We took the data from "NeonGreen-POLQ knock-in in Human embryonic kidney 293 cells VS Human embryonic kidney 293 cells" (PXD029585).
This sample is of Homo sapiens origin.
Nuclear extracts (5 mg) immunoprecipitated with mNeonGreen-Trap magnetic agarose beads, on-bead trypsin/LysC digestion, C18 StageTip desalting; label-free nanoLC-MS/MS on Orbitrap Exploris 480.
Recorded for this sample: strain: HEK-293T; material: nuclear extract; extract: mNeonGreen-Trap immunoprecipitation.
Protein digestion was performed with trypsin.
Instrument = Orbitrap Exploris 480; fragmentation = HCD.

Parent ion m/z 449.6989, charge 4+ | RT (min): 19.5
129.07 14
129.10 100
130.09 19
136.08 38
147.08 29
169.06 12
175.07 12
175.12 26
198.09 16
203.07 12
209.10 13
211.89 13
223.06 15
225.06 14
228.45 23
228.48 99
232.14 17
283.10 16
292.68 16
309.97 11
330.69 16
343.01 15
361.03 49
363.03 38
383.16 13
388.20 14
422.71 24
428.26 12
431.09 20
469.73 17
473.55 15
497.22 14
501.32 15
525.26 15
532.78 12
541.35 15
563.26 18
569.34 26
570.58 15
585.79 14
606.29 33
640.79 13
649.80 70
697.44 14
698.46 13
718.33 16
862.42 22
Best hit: SSDAHSSWYNGRSEGR
Probability: 0.99
Mods: none; Calculated monoisotopic mass: 1794.7670 Da; Precursor error: -0.3 ppm; Share of listed intensity explained: 27%; Organism: Homo sapiens
Annotation: imm Y (136.08) | a_2 (147.08) | b_2 (175.07) | y_1 (175.12) | y_2 (232.14) | y_7^2+ (388.20) | y_8^2+ (469.73) | y_10^2+ (606.29) | y_11-H2O^2+ (640.79) | y_11^2+ (649.80) | y_12^2+ (718.33)